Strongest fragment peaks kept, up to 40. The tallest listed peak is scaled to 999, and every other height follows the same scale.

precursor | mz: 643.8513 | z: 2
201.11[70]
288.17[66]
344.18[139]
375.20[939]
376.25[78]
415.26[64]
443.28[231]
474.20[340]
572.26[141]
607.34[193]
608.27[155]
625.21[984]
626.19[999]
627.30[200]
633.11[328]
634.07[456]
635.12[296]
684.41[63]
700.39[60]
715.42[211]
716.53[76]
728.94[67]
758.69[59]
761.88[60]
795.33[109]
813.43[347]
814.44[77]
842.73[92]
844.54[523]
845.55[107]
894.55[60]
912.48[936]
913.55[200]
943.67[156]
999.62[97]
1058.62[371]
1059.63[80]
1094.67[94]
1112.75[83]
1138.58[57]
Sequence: DIDVEQLVSLR
Match confidence: very strong, 99%
Modifications: none
Error: +0.2 ppm
Share of listed intensity explained: 59%
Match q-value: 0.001
Peaks accounted for: {"201.11": "a(2)", "288.17": "y(2)", "344.18": "b(3)", "375.20": "y(3)", "376.25": "y(3) isotope", "415.26": "a(4)", "443.28": "b(4)", "474.20": "y(4)", "572.26": "b(5)", "700.39": "b(6)", "715.42": "y(6)", "716.53": "y(6) isotope", "795.33": "b(7)-H2O", "813.43": "b(7)", "814.44": "b(7) isotope", "844.54": "y(7)", "845.55": "y(7) isotope", "894.55": "b(8)-H2O", "912.48": "b(8)", "913.55": "b(8) isotope", "943.67": "y(8)", "999.62": "b(9)", "1058.62": "y(9)", "1059.63": "y(9) isotope", "1094.67": "b(10)-H2O", "1112.75": "b(10)"}

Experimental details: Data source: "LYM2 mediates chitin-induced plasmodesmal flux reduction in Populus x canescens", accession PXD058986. The sample was prepared from Populus tremula x Populus alba. The sample: strain: INRA 717-1B4; material: leaf; extract: chitin bead affinity pull-down, SDS-PAGE gel slice in-gel tryptic digest. Digestion enzyme: trypsin. These spectra were measured on LTQ Orbitrap Velos. Fragments were measured at unit resolution, so match them within 0.5 m/z.